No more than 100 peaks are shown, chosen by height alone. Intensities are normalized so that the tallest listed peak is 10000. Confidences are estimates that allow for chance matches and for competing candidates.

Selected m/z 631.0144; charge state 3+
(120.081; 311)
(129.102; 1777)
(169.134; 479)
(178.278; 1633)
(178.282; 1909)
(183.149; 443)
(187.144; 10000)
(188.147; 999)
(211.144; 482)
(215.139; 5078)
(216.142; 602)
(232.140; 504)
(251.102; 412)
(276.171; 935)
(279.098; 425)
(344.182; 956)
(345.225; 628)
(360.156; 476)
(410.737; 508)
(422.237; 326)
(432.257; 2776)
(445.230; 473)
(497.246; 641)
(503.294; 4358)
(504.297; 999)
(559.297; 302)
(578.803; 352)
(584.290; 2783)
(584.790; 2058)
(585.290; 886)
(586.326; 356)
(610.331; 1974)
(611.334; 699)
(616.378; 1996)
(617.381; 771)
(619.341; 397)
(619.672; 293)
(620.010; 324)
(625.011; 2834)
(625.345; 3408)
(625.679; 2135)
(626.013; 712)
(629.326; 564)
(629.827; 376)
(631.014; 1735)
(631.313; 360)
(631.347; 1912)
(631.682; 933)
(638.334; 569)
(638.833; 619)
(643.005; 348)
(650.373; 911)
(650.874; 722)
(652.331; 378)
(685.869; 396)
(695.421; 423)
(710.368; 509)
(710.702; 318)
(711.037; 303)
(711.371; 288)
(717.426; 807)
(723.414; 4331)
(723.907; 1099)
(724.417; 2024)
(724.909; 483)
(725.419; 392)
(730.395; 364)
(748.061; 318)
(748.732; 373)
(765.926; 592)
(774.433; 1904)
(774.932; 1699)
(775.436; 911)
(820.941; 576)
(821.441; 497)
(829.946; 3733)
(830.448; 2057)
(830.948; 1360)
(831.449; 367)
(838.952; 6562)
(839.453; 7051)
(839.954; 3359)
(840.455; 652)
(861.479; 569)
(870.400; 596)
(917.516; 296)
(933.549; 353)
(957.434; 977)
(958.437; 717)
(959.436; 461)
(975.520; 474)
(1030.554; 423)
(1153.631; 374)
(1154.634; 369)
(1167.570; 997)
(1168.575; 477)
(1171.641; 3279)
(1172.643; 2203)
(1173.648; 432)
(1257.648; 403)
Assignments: y2+ at 232.140, y3+ at 345.225, y4+ at 432.257, y5+ at 503.294, y6+ at 616.378, y7+ at 717.426, y9+ at 861.479, y10+ at 975.520, y12+ at 1171.641, y12++ at 586.326, y13++ at 650.373, y14++ at 723.907, y16++ at 838.952, b2+ at 215.139, b3+ at 344.182, b4+ at 445.230, b9+ at 1030.554, b10++ at 559.297, b12++ at 638.334, b14++ at 730.395, y9-H2O++ at 422.237, y12-H2O+ at 1153.631, y16-H2O++ at 829.946, b11-H2O++ at 578.803, b12-H2O+ at 1257.648, b12-H2O++ at 629.326, b13-H2O++ at 685.869, a2+ at 187.144, p-H2O+++ at 625.011, p+++ at 631.014, internal FK at 276.171, immonium F at 120.081, a2+ 13C at 188.147, b2+ 13C at 216.142, y5+ 13C at 504.297, y6+ 13C at 617.381, p-H2O+++ 13C at 625.345, p-H2O+++ 13C2 at 625.679, p-H2O+++ 13C3 at 626.013, b12-H2O++ 13C at 629.827, p+++ 13C at 631.347, p+++ 13C2 at 631.682, b12++ 13C at 638.833, y13++ 13C at 650.874, y16-H2O++ 13C at 830.448, y16-H2O++ 13C2 at 830.948, y16-H2O++ 13C3 at 831.449, y16++ 13C at 839.453, y16++ 13C2 at 839.954, y16++ 13C3 at 840.455, y12-H2O+ 13C at 1154.634, y12+ 13C at 1172.643, y12+ 13C2 at 1173.648
Top candidate: TLETFKPVNSGTLASLGR
Match confidence: 0.99
Also possible: none found
Mods: none; Monoisotopic mass: 1890.0211 Da; Share of listed intensity explained: 68%; Organism: Bacillus subtilis; Neutral mass: 1890.021 Da; Residues the ladder does not order: T1-L2, P7-V8, G17-R18

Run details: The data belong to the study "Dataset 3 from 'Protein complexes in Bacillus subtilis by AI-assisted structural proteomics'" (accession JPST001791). The specimen is from Bacillus subtilis subsp. subtilis str. 168. The sample: strain: 168; material: cells, soluble proteome; treatment: in-cell crosslinking with DSSO; extract: crosslinked peptides enriched by cation exchange and size exclusion chromatography. Digestion of the proteins employed trypsin. MS used: Orbitrap Fusion Lumos.